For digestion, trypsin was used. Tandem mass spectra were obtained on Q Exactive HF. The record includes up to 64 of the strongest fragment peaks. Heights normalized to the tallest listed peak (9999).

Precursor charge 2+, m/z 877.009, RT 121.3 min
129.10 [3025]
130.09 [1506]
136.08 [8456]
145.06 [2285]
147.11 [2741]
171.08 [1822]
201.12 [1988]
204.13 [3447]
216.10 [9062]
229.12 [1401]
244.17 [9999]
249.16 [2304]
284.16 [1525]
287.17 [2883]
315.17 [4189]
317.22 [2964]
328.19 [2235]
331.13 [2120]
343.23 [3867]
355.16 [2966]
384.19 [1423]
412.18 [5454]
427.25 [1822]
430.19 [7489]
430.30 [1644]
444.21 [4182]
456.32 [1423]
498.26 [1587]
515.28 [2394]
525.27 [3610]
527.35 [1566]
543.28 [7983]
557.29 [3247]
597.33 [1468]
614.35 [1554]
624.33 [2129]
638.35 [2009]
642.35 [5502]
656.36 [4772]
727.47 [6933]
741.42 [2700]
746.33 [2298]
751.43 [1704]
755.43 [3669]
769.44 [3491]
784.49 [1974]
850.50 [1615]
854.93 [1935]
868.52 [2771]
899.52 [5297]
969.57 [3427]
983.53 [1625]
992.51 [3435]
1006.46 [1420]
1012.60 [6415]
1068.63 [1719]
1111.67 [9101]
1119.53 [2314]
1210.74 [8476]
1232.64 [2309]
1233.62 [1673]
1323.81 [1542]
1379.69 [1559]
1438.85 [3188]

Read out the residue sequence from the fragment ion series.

Precursor record: m/z 877.009 | charge 2+ | neutral mass 1752.003 Da.

y-ion series, C-terminus onward, starting at 19.018 (water plus a proton):
y1 147.11: +128.09 = K
y2 244.17: +97.06 = P
y3 343.23: +99.06 = V
y4 456.32: +113.09 = L/I
y5 527.35: +71.03 = A
y? 784.49: +257.14 = maybe E + K, or R + T; order not shown
y? 899.52: +115.03 = D
y? 1012.60: +113.08 = L/I
y? 1111.67: +99.07 = V
y? 1210.74: +99.07 = V
y? 1438.85: +228.11 = maybe D + L/I, or E + V, or M + P; order not shown
Whole peptide (MH+) minus the last y ion: 314.16 = maybe K + W; order not shown

Beginning at a proton (1.007), read the b ions from the N-terminus:
b2 145.06: +144.05 = maybe G + S; order not shown
b3 216.10: +71.04 = A
b4 315.17: +99.07 = V
b5 430.19: +115.02 = D
b6 543.28: +113.09 = L/I
b7 642.35: +99.07 = V
b8 741.42: +99.07 = V

So far the sequence reads <gap 144.05>AVDLVVLD<gap 257.14>ALVPK, with masses in place of the unread parts. I and L are not distinguished.

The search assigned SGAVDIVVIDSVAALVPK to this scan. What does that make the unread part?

SG accounts for the 144.05 gap (calc. 144.053).
SVA accounts for the 257.14 gap (calc. 257.138).
Calculated mass 1752.003 Da; observed 1752.003 Da.

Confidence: 99%
Annotation: y2 at 244.17; y11 at 1111.67; b3 at 216.10; y12 at 1210.74; b6 at 543.28; b5 at 430.19; y10 at 1012.60; b7 at 642.35; b5-H2O at 412.18; y9 at 899.52; b4 at 315.17; y3 at 343.23; b6-H2O at 525.27; y14 at 1438.85; y1-H2O at 129.10; a4 at 287.17; y1 at 147.11; b8 at 741.42; a6 at 515.28; b2 at 145.06; internal VDI at 328.19; b7-H2O at 624.33; internal DI-CO at 201.12; y8 at 784.49; internal VDIV at 427.25; y5 at 527.35; a7 at 614.35; y1-NH3 at 130.09; y4 at 456.32; internal DI at 229.12